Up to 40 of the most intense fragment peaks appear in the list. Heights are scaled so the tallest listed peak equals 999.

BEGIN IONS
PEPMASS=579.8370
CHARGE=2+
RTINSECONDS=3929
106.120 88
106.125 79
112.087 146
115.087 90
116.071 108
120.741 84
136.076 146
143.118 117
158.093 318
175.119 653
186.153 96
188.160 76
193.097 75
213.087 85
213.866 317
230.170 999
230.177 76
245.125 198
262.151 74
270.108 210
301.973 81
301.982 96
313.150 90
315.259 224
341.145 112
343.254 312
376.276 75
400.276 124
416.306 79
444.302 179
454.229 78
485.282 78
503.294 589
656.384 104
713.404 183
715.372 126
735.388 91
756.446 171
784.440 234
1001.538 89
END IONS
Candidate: [TMT6plex]-LTPDGALSR
Posterior probability: 0.99
Modifications: a TMT 6/10/11-plex tag on the N-terminus; Formula: C47[13C]4H88N13[15N]O16; Calculated monoisotopic mass: 1157.6607 Da; Precursor error: -1.1 ppm; Intensity explained: 72%; Bonds covered: 7 of 8; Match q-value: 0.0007; From protein: Uroporphyrinogen decarboxylase (Urod, Q9V595); Residues: 117-125; Stretches of unproven order: P3-D4
Annotated peaks:
112.087	immonium R-NH3
158.093	y1-NH3+
175.119	y1+
213.087	internal PD
230.170	intact tag
245.125	y2-NH3+
262.151	y2+
270.108	internal PDG
315.259	a1+
341.145	internal PDGA
343.254	b1+
416.306	a2+
444.302	b2+
454.229	internal PDGAL
485.282	y5-H2O+
503.294	y5+
656.384	b4+
713.404	b5+
715.372	y7+
756.446	a6+
784.440	b6+

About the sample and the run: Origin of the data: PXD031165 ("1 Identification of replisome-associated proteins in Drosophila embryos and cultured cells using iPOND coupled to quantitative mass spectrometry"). Taxon: Drosophila melanogaster. The sample: material: whole embryos; time: 3-5 h after egg laying (post-MZT); extract: iPOND streptavidin pull-down of EdU-labelled nascent chromatin; multiplexed conditions: EdU pulse and thymidine chase replicates. For digestion, trypsin was used. How were the ions fragmented? By HCD.